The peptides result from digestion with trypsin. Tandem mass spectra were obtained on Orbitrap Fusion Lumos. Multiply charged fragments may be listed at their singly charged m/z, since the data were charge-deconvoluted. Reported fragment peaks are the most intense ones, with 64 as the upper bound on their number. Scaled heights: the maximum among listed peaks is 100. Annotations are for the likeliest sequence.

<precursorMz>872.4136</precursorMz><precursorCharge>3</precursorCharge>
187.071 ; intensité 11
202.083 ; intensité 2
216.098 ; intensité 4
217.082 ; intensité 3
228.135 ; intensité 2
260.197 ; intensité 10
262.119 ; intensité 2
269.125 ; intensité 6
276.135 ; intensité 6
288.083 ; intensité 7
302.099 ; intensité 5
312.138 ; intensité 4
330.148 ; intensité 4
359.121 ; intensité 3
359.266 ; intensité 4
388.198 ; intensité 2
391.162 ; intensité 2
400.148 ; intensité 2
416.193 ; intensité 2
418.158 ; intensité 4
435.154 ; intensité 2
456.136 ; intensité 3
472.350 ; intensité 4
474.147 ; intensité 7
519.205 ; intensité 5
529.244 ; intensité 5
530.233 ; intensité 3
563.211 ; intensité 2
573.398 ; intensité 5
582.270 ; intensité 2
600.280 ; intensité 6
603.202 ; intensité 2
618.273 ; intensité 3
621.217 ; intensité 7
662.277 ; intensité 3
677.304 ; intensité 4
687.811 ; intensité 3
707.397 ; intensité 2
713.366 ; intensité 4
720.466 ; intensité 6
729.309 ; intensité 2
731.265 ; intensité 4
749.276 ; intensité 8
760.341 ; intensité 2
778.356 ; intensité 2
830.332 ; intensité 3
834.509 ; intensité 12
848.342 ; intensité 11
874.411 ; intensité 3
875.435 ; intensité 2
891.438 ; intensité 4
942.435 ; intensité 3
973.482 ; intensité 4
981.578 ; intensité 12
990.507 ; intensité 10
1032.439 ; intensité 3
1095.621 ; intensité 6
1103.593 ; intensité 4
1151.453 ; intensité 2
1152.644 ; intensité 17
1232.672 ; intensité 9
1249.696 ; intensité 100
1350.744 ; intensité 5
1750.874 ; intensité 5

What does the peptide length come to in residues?
The peptide is 24 residues long.

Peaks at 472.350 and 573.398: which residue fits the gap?
The spacing comes out at 101.048. That corresponds to threonine (T), residue mass 101.048.

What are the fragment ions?
- y2 +LK, 260.20
- y3 +V, 359.27
- y4 +L, 472.35
- y5 +T, 573.40
- y6 +F, 720.47
- y7 +N, 834.51
- y8 +F, 981.58
- y9 +N, 1095.62
- y10 +G, 1152.64
- y11 +P, 1249.70
- y12 +T, 1350.74
- b2 +DA, 187.07
- b3 +D, 302.10
- b4 +G, 359.12
- b5 +D, 474.15
- b6 +F, 621.22
- b7 +Q, 749.28
- b8 +V, 848.34
- b11 +TDS, 1151.45
- y11-NH3, 1232.67
- y16-NH3, 1750.87
- b5-H2O, 456.14
- b6-H2O, 603.20
- b7-H2O, 731.27
- b8-H2O, 830.33
- int. SN, 202.08
- int. NT, 216.10
- int. TD, 217.08
- int. QV, 228.14
- int. NF, 262.12
- int. PGN, 269.13
- int. FQ, 276.14
- int. DGD, 288.08
- int. DFQ, 391.16
- int. PGNF, 416.19
- int. TDSN, 418.16
- int. DGDF, 435.15
- int. PGNFN, 530.23
- int. PGNFNF, 677.30

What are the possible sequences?
DADGDFQVTDSNTPGNFNFTLVLK
Assignment confidence: very high

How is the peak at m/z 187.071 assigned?
Peak m/z 187.071 -> b2: the first 2 residues (DA), charge 1+.

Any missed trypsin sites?
The peptide contains none.

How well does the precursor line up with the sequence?
The calculated m/z is 872.4135, so the error is +0.1 ppm.

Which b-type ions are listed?
b2, b3, b4, b5, b6, b7, b8 and b11.